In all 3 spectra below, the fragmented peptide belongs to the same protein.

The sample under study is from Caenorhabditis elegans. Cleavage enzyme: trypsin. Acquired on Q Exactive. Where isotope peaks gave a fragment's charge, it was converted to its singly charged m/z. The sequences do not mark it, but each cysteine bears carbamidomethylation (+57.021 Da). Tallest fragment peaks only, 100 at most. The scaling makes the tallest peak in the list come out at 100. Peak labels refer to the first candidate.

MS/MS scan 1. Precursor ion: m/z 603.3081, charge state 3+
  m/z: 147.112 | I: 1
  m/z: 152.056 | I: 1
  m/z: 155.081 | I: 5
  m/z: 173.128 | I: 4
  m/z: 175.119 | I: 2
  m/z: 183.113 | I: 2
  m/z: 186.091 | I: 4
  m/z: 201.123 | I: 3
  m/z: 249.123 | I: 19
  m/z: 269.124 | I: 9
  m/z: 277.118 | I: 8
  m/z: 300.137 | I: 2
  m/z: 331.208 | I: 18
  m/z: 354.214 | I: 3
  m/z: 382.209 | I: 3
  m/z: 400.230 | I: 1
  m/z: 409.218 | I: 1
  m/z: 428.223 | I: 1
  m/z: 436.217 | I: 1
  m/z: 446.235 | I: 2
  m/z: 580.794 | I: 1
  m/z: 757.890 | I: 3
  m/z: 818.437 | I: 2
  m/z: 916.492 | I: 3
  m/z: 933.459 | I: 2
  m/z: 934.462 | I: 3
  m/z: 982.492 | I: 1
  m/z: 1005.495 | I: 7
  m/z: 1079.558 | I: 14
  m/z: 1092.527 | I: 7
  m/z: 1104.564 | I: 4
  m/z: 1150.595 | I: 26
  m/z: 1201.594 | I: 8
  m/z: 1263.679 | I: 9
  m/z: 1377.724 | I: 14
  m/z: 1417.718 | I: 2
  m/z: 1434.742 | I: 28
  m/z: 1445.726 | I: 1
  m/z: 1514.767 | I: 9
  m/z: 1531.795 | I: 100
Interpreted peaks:
155.081  int. PG
173.128  int. VT-CO
175.119  y1
183.113  int. VT-H2O
201.123  int. VT
249.123  a2
269.124  int. PGN
277.118  b2
331.208  y3
382.209  int. PGNL
409.218  y8++
428.223  y4-H2O
446.235  y4
757.890  y15-NH3++
916.492  y9
1079.558  y10
1092.527  b10
1150.595  y11
1263.679  y12
1377.724  y13
1417.718  y14-NH3
1434.742  y14
1514.767  y15-NH3
1531.795  y15
Shortlist:
- FEPGNLAYVTGGRN(+0.98)VGR, probability 0.98

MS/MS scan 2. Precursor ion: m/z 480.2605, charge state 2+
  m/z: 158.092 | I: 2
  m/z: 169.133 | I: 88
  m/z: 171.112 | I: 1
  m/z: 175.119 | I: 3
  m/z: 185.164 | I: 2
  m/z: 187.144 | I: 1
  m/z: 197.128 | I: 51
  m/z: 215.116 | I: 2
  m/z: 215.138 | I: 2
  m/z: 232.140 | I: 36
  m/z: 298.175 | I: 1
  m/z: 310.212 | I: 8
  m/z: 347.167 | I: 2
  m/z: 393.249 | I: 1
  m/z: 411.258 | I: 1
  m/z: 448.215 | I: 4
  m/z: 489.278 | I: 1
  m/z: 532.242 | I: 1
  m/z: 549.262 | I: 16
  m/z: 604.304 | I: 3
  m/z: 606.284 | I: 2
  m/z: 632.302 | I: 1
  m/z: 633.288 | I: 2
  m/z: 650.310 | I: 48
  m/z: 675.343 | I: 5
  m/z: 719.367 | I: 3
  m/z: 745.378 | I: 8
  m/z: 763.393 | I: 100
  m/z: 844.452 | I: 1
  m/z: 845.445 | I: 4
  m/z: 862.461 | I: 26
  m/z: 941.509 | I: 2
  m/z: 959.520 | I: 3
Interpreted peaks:
158.092  y1-NH3
169.133  a2
175.119  y1
187.144  int. LT-CO
197.128  b2
215.116  y2-NH3
215.138  int. LT
232.140  y2
310.212  b3
347.167  y3
393.249  b4-H2O
411.258  b4
448.215  y4
549.262  y5
632.302  y6-H2O
633.288  y6-NH3
650.310  y6
745.378  y7-H2O
763.393  y7
844.452  y8-H2O
862.461  y8
959.520  precursor
Shortlist:
- PVLTTTDGR, probability 0.99

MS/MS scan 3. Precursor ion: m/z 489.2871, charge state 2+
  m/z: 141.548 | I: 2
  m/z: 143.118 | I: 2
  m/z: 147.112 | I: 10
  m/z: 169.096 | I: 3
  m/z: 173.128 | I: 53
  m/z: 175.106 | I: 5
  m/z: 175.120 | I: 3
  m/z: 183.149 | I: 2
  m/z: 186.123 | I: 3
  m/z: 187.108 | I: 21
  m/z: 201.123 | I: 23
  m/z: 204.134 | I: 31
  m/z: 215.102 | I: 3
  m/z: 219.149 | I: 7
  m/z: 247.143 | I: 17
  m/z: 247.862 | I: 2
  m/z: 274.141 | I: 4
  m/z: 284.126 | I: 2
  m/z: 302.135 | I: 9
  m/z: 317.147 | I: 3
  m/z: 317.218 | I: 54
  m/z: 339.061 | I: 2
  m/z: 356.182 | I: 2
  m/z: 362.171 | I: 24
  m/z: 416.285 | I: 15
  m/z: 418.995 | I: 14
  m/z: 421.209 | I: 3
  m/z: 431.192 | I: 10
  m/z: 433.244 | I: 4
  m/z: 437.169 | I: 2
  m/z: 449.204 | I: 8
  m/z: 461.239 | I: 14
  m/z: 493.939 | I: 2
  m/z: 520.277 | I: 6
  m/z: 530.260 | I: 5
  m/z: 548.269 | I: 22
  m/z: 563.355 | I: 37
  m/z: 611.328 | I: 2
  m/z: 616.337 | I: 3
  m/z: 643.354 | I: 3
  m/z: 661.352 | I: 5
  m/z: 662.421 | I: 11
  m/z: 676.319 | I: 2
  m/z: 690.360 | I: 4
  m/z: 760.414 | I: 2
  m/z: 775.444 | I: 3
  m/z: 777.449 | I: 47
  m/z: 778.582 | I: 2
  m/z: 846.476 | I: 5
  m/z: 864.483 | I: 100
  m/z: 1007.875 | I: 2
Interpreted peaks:
147.112  y1
173.128  a2
186.123  y2-H2O
187.108  y2-NH3
201.123  b2
204.134  y2
215.102  int. N(+0.98)V
219.149  int. VF-CO
247.143  int. VF
284.126  int. SN(+0.98)V-H2O
302.135  int. SN(+0.98)V
317.218  y3
362.171  int. N(+0.98)VF
416.285  y4
449.204  int. SN(+0.98)VF
461.239  int. N(+0.98)VFV
563.355  y5
661.352  b6
662.421  y6
760.414  y7-NH3
777.449  y7
846.476  y8-H2O
864.483  y8
Shortlist:
- ISN(+0.98)VFVIGK, probability 0.99

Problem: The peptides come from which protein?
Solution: Small ribosomal subunit protein eS4 (rps-4, Q9N3X2).

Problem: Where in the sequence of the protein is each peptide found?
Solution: PVLTTTDGR (136-144), FEPGNLAYVTGGRNVGR (174-190), ISNVFVIGK (221-229).

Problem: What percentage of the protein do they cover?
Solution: The peptides include 35 of the 259 residues of the protein (14%).